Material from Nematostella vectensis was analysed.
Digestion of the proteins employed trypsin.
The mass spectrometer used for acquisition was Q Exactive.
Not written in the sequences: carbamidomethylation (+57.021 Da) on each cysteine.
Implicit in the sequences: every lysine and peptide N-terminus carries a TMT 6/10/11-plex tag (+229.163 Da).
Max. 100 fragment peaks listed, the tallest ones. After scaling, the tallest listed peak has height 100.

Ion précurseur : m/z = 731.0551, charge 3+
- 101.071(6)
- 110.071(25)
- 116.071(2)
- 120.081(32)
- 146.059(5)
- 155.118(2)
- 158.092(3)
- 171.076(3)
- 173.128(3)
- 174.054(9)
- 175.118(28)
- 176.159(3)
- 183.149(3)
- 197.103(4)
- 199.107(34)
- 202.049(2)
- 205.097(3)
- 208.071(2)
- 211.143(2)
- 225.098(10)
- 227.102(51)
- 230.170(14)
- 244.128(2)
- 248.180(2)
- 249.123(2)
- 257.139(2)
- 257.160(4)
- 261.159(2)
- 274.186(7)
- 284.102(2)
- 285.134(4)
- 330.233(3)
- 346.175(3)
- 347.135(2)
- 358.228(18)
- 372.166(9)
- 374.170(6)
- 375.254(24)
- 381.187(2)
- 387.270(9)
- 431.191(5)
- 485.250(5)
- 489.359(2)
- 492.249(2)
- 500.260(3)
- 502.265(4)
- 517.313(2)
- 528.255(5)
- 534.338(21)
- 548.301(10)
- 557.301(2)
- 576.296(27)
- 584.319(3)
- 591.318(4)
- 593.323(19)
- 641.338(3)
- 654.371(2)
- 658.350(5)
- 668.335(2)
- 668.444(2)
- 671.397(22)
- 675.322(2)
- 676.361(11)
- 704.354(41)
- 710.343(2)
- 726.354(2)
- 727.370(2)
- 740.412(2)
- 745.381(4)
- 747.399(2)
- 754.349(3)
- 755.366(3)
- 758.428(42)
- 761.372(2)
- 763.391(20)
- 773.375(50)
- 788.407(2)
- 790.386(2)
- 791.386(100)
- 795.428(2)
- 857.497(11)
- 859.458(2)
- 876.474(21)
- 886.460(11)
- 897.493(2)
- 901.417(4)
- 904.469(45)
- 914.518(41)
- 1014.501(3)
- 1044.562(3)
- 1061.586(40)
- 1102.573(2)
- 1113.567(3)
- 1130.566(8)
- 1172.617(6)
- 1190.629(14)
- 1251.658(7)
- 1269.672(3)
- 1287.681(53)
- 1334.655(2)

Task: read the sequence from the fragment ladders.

Neutral precursor mass: 2190.143 Da, from m/z 731.0551 at charge 3+.

With water plus a proton (19.018) as the starting point, the y ladder from the C-terminus reads:
y1 175.118: +156.100 = R
y2 274.186: +99.068 = V
y3 387.270: +113.084 = L/I
y4 534.338: +147.068 = F
y5 671.397: +137.059 = H
y6 758.428: +87.031 = S
y7 857.497: +99.069 = V
y8 914.518: +57.021 = G
y9 1061.586: +147.068 = F
y10 1190.629: +129.043 = E
y11 1287.681: +97.052 = P
End of the y ladder to MH+: 903.47 = an unassigned stretch

b series, N-terminal residue first, counted from a proton (1.007):
b1 358.228: +357.221 = Q with the terminal +229.16
b(n) 576.296: +218.068 = possibly A + M(+15.99), or M + S
b(n) 704.354: +128.058 = Q
b(n) 791.386: +87.032 = S
b(n) 904.469: +113.083 = L/I
b(n) 1130.566: +226.097 = possibly E + P
b(n) 1334.655: +204.089 = possibly F + G

So far the sequence reads Q[gap 218.068]QSLPEFGVSHFLVR, with masses in place of the unread parts. Each L may be isoleucine.

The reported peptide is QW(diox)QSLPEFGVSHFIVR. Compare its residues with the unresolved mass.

Gap 218.068 -> W(diox) (218.069)
Calculated mass 2190.142 Da; observed 2190.143 Da.

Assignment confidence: 90%
Interpreted peaks:
101.07: Q immonium
110.07: H immonium
120.08: F immonium
158.09: y1-NH3
175.12: y1
183.15: internal-LP-CO
197.10: internal-SH-CO
199.11: internal-PE-CO
205.10: internal-FG
211.14: internal-LP
225.10: internal-SH
227.10: internal-PE
230.17: intact tag
244.13: internal-GVS
257.14: internal-HF-CO
257.16: y2-NH3
261.16: internal-FI
274.19: y2
285.13: internal-HF
330.23: a1
347.14: internal-W(diox)Q
358.23: b1
372.17: internal-SHF
374.17: internal-PEF
381.19: internal-GVSH
387.27: y3
431.19: internal-PEFG
485.25: internal-SHFI
517.31: y4-NH3
534.34: y4
548.30: a2
576.30: b2
654.37: y5-NH3
671.40: y5
676.36: a3
704.35: b3
740.41: y6-H2O
758.43: y6
763.39: a4
773.38: b4-H2O
791.39: b4
857.50: y7
876.47: a5
886.46: b5-H2O
897.49: y8-NH3
904.47: b5
914.52: y8
1044.56: y9-NH3
1061.59: y9
1102.57: a7
1130.57: b7
1172.62: y10-H2O
1190.63: y10
1269.67: y11-H2O
1287.68: y11
1334.66: b9